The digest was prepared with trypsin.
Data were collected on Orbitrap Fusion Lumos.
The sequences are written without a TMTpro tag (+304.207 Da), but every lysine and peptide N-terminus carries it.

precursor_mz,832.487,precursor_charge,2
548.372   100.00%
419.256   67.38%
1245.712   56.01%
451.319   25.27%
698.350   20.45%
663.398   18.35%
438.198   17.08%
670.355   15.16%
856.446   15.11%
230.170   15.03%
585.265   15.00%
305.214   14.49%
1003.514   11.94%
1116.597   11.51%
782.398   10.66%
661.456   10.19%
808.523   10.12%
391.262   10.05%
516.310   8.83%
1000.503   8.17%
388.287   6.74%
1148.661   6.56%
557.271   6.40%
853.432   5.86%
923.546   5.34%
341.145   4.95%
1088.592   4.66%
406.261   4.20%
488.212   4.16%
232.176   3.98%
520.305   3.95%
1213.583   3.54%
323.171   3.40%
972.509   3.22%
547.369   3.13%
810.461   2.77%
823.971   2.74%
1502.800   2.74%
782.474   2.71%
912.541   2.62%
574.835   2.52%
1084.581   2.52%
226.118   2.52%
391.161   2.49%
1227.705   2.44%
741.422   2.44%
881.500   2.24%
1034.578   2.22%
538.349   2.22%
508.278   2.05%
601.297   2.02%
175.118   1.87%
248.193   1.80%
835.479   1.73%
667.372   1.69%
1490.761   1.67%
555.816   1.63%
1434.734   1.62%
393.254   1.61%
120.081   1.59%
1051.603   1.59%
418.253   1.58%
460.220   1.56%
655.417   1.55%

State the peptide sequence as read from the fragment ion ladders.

Precursor (2+) at m/z 832.487: neutral mass 1662.959 Da.

y-ion ladder, read starting at the C-terminus, from H2O plus a proton (19.018):
y1 451.319: +432.301 = K(+304.21)
y2 548.372: +97.053 = P
y3 661.456: +113.084 = L/I
y4 808.523: +147.067 = F
y5 923.546: +115.023 = D
y6 1051.603: +128.057 = Q
y7 1148.661: +97.058 = P
y8 1245.712: +97.051 = P
Step from the last y ion to MH+: 418.25 = N with the terminal +304.21

b ladder (N-terminus first), start = proton (1.007):
b1 419.256: +418.249 = N with the terminal +304.21
b2 516.310: +97.054 = P
b4 741.422: +225.112 = a gap (could be P + Q, in either order)
b5 856.446: +115.024 = D
b6 1003.514: +147.068 = F
b7 1116.597: +113.083 = L/I
From the final b ion to the full peptide (MH+, water subtracted): 529.36 = a gap (could be K(+304.21) + P, in either order)

Spectrum assigned to NPPQDFLPK (calc. 1662.959 Da). The steps do not tell L from I, so the letters chosen there are not shown by the ladders.

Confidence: 99%
Labelled peaks: {"451.32": "y1", "548.37": "y2", "661.46": "y3", "808.52": "y4", "923.55": "y5", "1051.60": "y6", "1148.66": "y7", "574.84": "y7^2+", "1245.71": "y8", "419.26": "b1", "516.31": "b2", "741.42": "b4", "856.45": "b5", "1003.51": "b6", "1116.60": "b7", "1034.58": "y6-NH3", "1227.71": "y8-H2O", "391.26": "a1", "823.97": "precursor-NH3^2+", "226.12": "int. PQ", "323.17": "int. PPQ", "341.15": "int. PQD", "391.16": "int. QDF", "438.20": "int. PPQD", "488.21": "int. PQDF", "585.27": "int. PPQDF", "601.30": "int. PQDFL", "698.35": "int. PPQDFL", "120.08": "imm. F", "305.21": "tag ion"}